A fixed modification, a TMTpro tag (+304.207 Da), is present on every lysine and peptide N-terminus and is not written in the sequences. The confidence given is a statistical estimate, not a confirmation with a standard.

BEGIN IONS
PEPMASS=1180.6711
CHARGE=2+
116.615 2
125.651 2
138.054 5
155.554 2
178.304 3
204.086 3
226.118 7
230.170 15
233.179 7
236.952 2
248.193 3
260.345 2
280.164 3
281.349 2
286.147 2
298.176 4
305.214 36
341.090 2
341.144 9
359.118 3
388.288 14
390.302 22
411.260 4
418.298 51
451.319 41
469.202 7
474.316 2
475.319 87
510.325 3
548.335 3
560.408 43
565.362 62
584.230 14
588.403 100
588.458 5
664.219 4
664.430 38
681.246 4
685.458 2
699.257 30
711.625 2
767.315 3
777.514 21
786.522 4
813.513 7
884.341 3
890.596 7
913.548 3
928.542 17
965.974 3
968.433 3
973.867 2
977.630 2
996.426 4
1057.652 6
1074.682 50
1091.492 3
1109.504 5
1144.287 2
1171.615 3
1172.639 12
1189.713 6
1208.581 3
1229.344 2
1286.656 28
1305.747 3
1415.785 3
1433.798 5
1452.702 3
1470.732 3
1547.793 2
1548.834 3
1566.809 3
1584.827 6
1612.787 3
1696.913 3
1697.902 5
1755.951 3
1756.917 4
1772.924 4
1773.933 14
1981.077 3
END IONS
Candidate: LGLPQDQDDPSLLVNK
Match confidence: confident
Could also be: n/a
Theoretical neutral mass: 2359.3244 Da
Precursor mass error: +1.4 ppm
Share of listed intensity explained: 79%
Bond coverage: 14 of 15
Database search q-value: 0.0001
Protein match: Specifically androgen-regulated gene protein (Sarg, Q8BI29)
Residues: 356-371
Ions assigned: 451.32 [y1+]; 565.36 [y2+]; 664.43 [y3+]; 777.51 [y4+]; 890.60 [y5+]; 977.63 [y6+]; 1074.68 [y7+]; 1189.71 [y8+]; 1772.92 [y13+]; 418.30 [b1+]; 475.32 [b2+]; 588.40 [b3+]; 685.46 [b4+]; 813.51 [b5+]; 928.54 [b6+]; 1171.62 [b8+]; 1286.66 [b9+]; 1470.73 [b11+]; 1696.91 [b13+]; 548.34 [y2-NH3+]; 1057.65 [y7-NH3+]; 390.30 [a1+]; 560.41 [a3+]; 226.12 [internal PQ]; 280.16 [internal PSL-H2O]; 298.18 [internal PSL]; 341.14 [internal PQD]; 359.12 [internal DQD]; 411.26 [internal PSLL]; 469.20 [internal PQDQ]; 510.33 [internal PSLLV]; 584.23 [internal PQDQD]; 699.26 [internal PQDQDD]; 305.21 [cleaved tag]

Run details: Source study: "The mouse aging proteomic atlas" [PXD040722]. The specimen is from Mus musculus. The protease here was trypsin. The mass spectrometer was Orbitrap Fusion Lumos.